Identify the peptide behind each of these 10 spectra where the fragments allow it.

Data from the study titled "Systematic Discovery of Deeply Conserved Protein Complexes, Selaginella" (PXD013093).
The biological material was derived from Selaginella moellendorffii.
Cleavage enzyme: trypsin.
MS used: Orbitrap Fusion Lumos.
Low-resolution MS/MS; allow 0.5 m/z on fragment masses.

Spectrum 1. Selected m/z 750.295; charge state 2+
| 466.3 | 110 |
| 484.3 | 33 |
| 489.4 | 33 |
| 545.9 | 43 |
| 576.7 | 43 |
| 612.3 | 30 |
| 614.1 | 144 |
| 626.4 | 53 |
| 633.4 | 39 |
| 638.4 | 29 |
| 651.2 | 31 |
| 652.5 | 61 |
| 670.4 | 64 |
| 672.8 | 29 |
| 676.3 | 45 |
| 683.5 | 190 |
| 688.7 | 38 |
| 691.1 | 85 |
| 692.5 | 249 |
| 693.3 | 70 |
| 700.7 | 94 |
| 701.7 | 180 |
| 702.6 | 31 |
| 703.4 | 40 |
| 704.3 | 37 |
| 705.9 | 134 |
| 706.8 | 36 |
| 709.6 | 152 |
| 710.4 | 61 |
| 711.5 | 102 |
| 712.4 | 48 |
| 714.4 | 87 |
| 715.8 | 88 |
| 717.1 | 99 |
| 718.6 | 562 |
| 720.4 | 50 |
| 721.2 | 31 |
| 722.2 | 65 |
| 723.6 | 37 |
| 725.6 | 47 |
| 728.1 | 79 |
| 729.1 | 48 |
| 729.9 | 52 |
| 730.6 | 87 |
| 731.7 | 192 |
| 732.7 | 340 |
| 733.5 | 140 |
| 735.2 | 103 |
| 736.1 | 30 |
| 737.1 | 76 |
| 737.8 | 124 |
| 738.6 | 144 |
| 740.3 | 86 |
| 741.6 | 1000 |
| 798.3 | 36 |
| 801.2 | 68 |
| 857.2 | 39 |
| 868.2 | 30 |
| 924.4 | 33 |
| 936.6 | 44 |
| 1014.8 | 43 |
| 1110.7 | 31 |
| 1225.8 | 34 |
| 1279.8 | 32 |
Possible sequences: not identified

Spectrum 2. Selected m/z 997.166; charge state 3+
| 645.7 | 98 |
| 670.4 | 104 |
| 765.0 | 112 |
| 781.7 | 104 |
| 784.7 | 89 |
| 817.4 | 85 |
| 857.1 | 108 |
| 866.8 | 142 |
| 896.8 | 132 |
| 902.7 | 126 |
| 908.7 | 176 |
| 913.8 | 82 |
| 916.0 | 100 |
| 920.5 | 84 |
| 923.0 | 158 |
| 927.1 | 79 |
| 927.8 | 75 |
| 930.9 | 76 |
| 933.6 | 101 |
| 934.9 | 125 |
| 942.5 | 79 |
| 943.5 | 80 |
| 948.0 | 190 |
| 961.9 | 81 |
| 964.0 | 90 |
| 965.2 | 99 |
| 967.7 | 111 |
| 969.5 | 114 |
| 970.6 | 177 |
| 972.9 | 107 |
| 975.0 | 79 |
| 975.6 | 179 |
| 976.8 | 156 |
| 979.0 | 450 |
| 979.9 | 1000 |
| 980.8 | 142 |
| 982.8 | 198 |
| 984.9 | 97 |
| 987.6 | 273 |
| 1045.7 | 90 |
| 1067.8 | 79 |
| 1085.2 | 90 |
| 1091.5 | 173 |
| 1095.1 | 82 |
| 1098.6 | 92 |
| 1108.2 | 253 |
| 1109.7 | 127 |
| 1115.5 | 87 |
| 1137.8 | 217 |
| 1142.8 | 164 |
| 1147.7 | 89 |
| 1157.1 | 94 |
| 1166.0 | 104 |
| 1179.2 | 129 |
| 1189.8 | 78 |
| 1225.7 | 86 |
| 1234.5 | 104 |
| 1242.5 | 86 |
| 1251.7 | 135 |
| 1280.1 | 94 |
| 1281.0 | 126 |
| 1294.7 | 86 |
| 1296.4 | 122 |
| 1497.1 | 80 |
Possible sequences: no reliable match

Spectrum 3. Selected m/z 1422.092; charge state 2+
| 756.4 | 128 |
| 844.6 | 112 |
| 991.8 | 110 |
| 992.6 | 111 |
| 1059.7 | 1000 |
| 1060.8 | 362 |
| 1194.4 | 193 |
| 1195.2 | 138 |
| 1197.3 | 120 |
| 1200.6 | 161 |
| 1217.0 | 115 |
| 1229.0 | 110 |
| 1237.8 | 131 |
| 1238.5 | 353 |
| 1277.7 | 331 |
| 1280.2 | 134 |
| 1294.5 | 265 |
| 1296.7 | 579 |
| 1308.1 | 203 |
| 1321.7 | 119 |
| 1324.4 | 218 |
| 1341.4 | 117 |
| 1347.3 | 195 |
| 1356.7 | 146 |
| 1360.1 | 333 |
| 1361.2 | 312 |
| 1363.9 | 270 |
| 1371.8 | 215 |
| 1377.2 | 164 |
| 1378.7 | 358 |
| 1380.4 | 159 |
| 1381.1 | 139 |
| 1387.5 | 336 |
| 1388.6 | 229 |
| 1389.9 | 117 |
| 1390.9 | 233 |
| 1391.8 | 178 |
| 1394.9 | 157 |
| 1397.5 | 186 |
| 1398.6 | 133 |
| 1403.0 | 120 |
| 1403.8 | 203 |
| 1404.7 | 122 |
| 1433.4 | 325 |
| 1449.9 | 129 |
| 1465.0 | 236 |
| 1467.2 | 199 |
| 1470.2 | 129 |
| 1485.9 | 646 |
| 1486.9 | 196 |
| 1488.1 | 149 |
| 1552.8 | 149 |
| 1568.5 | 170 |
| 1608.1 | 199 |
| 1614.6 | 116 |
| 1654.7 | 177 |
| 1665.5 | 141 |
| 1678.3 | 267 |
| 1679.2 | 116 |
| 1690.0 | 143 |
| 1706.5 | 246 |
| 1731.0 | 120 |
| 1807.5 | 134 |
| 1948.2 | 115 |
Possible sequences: no peptide assigned

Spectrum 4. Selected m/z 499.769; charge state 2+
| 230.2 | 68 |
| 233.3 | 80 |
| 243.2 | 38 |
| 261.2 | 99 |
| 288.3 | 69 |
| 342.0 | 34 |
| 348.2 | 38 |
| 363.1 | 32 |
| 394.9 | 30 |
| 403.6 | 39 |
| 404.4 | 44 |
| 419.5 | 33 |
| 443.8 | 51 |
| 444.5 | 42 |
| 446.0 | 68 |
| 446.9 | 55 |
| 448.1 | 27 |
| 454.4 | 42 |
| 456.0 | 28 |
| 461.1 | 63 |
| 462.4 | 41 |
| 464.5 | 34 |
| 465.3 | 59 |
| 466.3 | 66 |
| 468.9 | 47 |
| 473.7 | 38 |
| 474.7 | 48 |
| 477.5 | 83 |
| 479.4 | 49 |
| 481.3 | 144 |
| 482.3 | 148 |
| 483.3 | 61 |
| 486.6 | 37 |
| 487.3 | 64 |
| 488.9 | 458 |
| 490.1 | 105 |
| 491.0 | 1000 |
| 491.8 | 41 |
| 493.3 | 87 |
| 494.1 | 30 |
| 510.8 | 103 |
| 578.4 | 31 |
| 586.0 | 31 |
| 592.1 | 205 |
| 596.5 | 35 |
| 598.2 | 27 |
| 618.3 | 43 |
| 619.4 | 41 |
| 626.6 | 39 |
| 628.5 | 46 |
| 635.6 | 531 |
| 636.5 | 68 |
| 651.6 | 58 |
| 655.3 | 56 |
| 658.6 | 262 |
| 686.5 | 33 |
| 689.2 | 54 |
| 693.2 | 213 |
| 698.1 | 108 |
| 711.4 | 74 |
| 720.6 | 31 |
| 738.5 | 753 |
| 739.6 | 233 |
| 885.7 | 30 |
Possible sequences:
1) IFSFTDLR [about even, 55%]
2) none of these [about even, 45%]
Fragment ions:
  288.3 y2
  738.5 y6
  261.2 b2
  348.2 b3
  711.4 b6
  487.3 y4-NH3
  243.2 b2-H2O
  477.5 b4-H2O
  578.4 b5-H2O
  693.2 b6-H2O
  233.3 a2
  491.0 p-H2O^2+
  739.6 y6 isotope

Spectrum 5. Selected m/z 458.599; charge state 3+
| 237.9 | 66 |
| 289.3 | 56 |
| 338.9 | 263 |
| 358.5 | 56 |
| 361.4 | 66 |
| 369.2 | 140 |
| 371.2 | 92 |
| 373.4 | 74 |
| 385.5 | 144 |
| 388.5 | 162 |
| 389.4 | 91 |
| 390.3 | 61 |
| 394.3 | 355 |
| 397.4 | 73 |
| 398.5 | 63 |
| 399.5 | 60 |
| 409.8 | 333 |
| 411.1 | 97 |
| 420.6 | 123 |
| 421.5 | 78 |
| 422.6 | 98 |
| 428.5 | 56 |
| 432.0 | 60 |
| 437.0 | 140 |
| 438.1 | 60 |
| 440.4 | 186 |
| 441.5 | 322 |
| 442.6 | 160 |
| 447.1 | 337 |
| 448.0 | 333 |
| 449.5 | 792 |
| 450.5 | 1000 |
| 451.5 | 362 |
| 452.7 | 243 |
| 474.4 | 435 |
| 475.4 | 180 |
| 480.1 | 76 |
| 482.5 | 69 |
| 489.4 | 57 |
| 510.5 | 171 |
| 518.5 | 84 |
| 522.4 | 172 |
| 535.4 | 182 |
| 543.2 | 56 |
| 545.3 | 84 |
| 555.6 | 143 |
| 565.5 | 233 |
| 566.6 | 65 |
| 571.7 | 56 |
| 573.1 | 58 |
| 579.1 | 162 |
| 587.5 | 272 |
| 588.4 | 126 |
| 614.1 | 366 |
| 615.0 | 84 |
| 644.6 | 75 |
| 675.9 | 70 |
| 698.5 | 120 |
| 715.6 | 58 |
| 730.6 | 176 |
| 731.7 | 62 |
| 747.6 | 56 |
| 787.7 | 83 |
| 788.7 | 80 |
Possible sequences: unidentified

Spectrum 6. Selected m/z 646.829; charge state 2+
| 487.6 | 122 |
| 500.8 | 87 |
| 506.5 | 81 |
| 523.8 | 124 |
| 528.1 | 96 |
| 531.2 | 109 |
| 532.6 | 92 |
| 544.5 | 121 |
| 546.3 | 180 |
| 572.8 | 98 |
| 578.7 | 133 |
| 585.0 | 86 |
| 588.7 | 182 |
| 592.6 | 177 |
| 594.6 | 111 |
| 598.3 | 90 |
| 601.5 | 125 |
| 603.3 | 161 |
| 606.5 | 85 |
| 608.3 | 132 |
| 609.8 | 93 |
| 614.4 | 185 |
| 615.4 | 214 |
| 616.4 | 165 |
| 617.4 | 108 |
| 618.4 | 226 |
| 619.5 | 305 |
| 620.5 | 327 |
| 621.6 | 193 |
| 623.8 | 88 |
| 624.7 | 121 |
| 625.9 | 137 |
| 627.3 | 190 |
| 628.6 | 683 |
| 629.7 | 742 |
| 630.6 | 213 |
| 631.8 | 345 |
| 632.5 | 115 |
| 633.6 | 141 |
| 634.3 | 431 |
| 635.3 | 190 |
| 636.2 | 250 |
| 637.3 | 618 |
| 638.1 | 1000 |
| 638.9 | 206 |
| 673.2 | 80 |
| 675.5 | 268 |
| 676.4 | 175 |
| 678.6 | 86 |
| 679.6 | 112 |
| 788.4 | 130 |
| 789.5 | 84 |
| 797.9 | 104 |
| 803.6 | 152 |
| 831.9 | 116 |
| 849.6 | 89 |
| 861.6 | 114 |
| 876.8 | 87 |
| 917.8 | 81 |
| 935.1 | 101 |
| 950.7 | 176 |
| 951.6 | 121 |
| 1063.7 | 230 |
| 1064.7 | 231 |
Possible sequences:
1) FVEELGSAGQAGK [about even, 60%]
2) none of these [about even, 40%]
Fragment ions:
  531.2 y6
  788.4 y9
  917.8 y10
  618.4 b5 or y7
  675.5 y8 or b6
  638.1 p-H2O^2+
  789.5 y9 isotope

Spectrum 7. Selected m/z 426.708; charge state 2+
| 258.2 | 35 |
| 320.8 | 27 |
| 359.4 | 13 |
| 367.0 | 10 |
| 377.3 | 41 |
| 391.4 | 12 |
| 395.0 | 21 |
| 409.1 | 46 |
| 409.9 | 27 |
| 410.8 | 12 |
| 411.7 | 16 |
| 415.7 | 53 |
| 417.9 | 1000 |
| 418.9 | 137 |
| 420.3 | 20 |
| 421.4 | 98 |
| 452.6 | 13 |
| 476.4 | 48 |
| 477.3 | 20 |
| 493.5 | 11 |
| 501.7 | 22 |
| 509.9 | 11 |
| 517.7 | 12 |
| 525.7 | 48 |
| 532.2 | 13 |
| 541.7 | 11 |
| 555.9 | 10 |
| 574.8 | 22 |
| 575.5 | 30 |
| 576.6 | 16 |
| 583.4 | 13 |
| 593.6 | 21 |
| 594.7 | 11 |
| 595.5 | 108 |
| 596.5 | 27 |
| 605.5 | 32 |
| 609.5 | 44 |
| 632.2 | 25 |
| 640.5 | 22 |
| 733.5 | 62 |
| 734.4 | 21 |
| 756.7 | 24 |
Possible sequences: none found

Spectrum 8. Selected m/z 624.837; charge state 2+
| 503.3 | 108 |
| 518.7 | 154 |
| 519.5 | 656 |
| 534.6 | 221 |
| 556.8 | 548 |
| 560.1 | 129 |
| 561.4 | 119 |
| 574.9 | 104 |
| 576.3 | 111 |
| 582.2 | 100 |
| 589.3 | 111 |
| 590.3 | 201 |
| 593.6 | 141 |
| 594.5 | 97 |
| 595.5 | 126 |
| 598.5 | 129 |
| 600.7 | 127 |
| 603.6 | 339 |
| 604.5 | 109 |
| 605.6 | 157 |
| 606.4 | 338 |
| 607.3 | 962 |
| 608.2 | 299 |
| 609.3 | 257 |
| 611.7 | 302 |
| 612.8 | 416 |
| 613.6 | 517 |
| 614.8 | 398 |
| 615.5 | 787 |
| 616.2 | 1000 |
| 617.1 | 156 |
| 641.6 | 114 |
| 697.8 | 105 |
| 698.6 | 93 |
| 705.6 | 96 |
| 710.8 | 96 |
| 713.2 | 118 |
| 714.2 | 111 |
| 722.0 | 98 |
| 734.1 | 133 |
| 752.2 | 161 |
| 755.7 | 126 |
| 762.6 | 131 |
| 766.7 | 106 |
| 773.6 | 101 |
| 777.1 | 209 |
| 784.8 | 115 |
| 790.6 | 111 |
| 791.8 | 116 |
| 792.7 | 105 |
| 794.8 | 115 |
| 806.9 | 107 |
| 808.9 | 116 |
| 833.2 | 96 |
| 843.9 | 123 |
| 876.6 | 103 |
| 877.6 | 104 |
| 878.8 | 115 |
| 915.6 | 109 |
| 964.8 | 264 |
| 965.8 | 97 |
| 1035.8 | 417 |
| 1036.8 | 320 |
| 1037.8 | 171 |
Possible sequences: not identified

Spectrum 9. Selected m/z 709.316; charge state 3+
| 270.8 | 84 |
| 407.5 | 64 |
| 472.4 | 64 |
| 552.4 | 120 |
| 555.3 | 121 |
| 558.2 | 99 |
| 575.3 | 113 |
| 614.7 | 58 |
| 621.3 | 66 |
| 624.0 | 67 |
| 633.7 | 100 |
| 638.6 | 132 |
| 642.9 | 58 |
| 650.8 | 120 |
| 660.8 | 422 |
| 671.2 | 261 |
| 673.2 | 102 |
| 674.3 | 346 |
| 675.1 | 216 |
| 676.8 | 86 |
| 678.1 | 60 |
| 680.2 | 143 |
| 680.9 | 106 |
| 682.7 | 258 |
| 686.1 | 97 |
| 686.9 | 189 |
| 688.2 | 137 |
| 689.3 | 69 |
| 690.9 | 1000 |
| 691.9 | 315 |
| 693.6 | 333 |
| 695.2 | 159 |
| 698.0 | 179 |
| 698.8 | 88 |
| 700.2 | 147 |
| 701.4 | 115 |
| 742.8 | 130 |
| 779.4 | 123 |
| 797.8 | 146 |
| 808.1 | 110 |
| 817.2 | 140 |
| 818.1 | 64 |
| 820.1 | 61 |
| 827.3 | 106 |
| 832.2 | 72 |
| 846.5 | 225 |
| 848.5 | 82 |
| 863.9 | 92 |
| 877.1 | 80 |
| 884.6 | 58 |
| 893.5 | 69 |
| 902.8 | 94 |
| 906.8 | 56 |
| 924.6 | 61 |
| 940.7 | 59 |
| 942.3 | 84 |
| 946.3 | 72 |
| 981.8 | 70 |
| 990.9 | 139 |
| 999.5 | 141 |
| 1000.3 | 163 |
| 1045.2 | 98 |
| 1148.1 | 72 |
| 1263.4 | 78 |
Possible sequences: no confident match

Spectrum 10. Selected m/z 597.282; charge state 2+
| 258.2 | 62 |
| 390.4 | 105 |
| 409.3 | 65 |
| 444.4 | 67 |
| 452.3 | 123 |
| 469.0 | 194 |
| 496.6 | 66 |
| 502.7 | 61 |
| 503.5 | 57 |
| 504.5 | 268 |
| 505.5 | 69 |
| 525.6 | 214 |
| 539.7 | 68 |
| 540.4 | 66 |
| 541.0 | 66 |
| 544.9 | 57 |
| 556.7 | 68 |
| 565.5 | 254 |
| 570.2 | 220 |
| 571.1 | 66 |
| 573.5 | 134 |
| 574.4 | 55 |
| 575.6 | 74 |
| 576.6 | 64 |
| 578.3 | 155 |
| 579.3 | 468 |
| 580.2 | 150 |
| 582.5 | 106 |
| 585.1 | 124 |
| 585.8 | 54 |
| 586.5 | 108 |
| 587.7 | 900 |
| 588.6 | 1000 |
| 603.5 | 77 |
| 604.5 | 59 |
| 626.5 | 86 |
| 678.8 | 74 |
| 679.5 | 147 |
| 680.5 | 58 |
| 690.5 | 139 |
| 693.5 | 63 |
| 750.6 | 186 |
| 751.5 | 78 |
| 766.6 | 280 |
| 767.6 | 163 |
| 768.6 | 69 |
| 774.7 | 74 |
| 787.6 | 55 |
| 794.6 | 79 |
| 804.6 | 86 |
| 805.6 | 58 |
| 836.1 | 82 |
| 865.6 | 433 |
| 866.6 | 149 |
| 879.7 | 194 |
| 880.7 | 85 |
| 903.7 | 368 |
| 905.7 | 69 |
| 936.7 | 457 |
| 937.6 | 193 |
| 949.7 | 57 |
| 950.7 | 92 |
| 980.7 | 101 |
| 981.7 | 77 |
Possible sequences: no reliable match